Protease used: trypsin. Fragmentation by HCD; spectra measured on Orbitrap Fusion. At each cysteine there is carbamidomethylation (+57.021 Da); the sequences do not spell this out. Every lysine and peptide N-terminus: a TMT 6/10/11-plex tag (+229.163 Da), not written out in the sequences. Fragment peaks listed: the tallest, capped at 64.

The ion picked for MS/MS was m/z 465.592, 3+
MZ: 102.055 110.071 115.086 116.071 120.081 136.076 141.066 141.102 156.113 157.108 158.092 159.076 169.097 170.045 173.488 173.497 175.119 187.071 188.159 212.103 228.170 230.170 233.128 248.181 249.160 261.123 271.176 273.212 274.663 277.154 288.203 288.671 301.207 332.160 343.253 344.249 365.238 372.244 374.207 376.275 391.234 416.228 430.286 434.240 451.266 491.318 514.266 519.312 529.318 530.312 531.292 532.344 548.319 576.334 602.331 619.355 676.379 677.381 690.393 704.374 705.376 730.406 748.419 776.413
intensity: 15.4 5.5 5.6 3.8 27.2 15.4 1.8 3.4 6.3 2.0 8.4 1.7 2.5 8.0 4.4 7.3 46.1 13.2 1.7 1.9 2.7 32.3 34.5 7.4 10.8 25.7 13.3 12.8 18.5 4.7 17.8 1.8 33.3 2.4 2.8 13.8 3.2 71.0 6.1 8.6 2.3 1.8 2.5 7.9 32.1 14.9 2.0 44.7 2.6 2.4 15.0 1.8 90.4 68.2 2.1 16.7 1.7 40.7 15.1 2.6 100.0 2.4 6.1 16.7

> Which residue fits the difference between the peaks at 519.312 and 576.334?
Spacing 57.022 -> glycine (G), residue mass 57.021.

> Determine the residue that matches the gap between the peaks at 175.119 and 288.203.
Taking the difference yields 113.084, in agreement with leucine or isoleucine (L/I), residue mass 113.084.

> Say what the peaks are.
imm. E at 102.06; imm. F at 120.08; imm. Y at 136.08; internal AP-CO at 141.10; y1-H2O at 157.11; y1-NH3 at 158.09; internal GE-CO at 159.08; internal AP at 169.10; y1 at 175.12; internal GE at 187.07; cleaved tag at 230.17; internal PY-CO at 233.13; internal YL-CO at 249.16; internal PY at 261.12; y2-NH3 at 271.18; a1 at 273.21; y4^2+ at 274.66; internal YL at 277.15; y2 at 288.20; b1 at 301.21; internal APY at 332.16; a2 at 344.25; b2 at 372.24; internal PYL at 374.21; y3-NH3 at 434.24; y3 at 451.27; a3 at 491.32; b3 at 519.31; y4-H2O at 530.31; y4-NH3 at 531.29; y4 at 548.32; b4 at 576.33; y5-NH3 at 602.33; y5 at 619.36; a5 at 677.38; y6 at 690.39; b5 at 705.38; a6 at 748.42; b6 at 776.41

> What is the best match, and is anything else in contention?
AAFGEAAPYLR
Certainty: secure

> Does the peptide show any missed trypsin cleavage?
No missed cleavages.

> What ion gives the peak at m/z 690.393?
Peak at m/z 690.393, assigned y6: the last 6 residues (AAPYLR), charge 1+.

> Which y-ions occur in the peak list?
y1, y2, y3, y4, y5 and y6.

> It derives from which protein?
Myosin-7 (MYH7, P79293), residues 7 to 17 (not unique: other genes encoding it, 16).